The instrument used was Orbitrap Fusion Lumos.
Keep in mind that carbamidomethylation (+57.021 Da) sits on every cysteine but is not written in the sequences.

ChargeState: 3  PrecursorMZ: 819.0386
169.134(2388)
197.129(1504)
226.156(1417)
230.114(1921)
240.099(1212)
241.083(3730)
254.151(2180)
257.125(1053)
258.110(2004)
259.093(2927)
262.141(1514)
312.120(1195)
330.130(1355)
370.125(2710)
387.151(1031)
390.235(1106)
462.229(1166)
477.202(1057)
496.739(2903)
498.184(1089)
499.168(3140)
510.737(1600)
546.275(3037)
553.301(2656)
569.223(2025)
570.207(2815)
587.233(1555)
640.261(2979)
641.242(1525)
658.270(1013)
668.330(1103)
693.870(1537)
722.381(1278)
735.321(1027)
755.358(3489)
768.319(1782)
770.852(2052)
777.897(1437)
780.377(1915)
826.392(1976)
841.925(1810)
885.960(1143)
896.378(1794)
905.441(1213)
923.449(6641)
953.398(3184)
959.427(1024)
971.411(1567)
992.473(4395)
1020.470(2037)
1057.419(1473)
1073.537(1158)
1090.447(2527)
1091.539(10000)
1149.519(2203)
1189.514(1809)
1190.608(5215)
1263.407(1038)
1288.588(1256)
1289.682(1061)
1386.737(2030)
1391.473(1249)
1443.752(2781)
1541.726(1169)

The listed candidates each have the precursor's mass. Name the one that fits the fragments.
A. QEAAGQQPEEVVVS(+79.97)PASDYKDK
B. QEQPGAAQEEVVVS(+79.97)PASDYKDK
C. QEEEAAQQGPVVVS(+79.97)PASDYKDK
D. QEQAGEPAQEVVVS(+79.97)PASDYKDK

Answer: C

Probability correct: 0.99
Ion assignments: 169.134: internal PV-28 | 197.129: internal PV | 230.114: a2 | 240.099: b2-18 | 241.083: b2-17 | 254.151: internal GPV | 257.125: internal QQ | 258.110: b2 | 259.093: internal EE | 262.141: y2 | 312.120: internal EEA-18 | 330.130: internal EEA | 370.125: b3-17 | 387.151: b3 | 390.235: y3 | 462.229: y8^2 | 496.739: y9-98^2 | 498.184: b4-18 | 499.168: b4-17 | 546.275: y10-98^2 | 553.301: y4 | 569.223: b5-18 | 570.207: b5-17 | 587.233: b5 | 640.261: b6-18 | 641.242: b6-17 | 658.270: b6 | 668.330: y5 | 693.870: y13-98^2 | 722.381: y14-98^2 | 755.358: y6 | 768.319: b7-18 | 826.392: y7 | 885.960: y17-98^2 | 896.378: b8-18 | 905.441: y8-18 | 923.449: y8 | 953.398: b9-18 | 971.411: b9 | 992.473: y9-98 | 1090.447: y9 | 1091.539: y10-98 | 1149.519: b11-18 | 1189.514: y10 | 1190.608: y11-98 | 1288.588: y11 | 1289.682: y12-98 | 1386.737: y13-98 | 1443.752: y14-98 | 1541.726: y14